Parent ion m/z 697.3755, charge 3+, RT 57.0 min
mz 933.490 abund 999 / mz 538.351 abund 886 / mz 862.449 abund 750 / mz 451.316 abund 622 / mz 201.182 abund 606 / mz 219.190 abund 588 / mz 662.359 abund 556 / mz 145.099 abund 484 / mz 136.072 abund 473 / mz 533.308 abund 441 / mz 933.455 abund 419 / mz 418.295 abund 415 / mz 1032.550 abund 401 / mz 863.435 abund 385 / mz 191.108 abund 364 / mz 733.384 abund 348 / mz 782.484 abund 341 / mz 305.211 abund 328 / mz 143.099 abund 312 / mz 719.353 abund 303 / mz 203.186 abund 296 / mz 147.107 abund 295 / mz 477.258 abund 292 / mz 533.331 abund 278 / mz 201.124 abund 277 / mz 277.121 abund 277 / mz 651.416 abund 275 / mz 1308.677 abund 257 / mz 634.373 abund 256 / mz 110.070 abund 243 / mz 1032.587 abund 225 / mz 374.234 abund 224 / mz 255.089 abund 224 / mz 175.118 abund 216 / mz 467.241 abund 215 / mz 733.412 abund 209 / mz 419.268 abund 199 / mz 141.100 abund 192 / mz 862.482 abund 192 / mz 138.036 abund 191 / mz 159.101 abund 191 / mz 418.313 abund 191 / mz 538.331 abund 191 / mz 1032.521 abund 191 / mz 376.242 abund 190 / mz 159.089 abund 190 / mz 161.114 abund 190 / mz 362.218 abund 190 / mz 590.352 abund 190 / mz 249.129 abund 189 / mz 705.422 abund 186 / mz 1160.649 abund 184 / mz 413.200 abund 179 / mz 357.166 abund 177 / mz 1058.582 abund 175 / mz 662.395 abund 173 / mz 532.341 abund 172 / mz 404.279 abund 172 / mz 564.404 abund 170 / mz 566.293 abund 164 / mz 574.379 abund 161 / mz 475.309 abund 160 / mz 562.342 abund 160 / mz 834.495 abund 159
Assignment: [+304.2054]-IDEAEAVFEMISK[+304.2054]
Confidence: 99%
Not ruled out: none close
Chemical formula: C79[13C]14H152N20[15N]2O29S
Precursor mass error: -8.6 ppm
Explained intensity: 34%
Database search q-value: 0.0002
Stretches of unproven order: F8-E9, M10-I11
Ion assignments:
ion	m/z
y1	451.316
y2	538.351
y4	782.484
y6	1058.582
b1	418.295
b2	533.331
b3	662.359
b4	733.412
b5	862.449
b6	933.490
b7	1032.550
b9	1308.677
a3	634.373
whole tag	305.211

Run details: Taxonomy: Arachis hypogaea. Recorded for this sample: run type: fraction series; material: shell; extract: high-pH reversed-phase peptide fraction; itraq channels: mixed treatment conditions. Digest: trypsin. The data come from TripleTOF 5600.